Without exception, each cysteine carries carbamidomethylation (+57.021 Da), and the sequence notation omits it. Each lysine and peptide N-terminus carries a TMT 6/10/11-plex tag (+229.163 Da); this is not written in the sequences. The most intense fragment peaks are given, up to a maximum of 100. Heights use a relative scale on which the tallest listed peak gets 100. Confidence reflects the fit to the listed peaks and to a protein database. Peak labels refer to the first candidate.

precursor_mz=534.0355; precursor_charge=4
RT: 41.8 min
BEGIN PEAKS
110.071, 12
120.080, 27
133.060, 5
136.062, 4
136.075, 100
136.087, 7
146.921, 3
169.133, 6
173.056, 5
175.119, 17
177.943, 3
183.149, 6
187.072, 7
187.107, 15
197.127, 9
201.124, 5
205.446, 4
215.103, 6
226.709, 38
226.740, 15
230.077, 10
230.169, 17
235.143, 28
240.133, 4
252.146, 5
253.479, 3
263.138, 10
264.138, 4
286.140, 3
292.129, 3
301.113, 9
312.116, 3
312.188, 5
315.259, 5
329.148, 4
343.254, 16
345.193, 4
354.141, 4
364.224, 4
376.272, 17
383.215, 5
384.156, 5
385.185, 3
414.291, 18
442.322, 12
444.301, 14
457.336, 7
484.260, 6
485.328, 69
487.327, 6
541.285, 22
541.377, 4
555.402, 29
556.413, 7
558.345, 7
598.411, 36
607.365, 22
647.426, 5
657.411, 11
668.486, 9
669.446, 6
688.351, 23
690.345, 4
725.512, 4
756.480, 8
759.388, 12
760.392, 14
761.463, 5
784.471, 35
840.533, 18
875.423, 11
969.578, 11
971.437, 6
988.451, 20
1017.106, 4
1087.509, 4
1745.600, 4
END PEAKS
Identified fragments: 110.071 = imm. H, 120.080 = imm. F, 136.075 = imm. Y, 175.119 = y1+, 187.072 = int. AD, 187.107 = int. DV-CO, 215.103 = int. DV, 230.077 = int. ND, 230.169 = intact tag, 235.143 = int. VY-CO, 263.138 = int. VY, 264.138 = int. VY isotope, 286.140 = int. ADV, 301.113 = int. NDA, 315.259 = a1+, 329.148 = int. VND, 343.254 = b1+, 383.215 = y3+, 414.291 = b2+, 457.336 = a3+, 484.260 = y4+, 485.328 = b3+, 541.285 = y5+, 598.411 = b4+, 669.446 = b5+, 688.351 = y6+, 756.480 = a6+, 759.388 = y7+, 784.471 = b6+, 971.437 = y9-NH3+, 988.451 = y9+
First choice: LAALADVYVNDAFGTAHR, probability 99%
PTMs: only the fixed ones | Mass error: -4.1 ppm | Explained intensity: 60% | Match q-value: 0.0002 | Precursor neutral mass: 2132.113 Da | Residues the ladder does not order: V7-V9, N10-D11, A16-H17

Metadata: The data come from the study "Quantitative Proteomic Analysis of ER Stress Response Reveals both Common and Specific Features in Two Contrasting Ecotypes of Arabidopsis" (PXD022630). The sample was obtained from Arabidopsis thaliana. Conditions of this sample: material: whole seedlings. The proteins underwent trypsin digestion. Tandem mass spectra were obtained on Q Exactive by means of HCD fragmentation.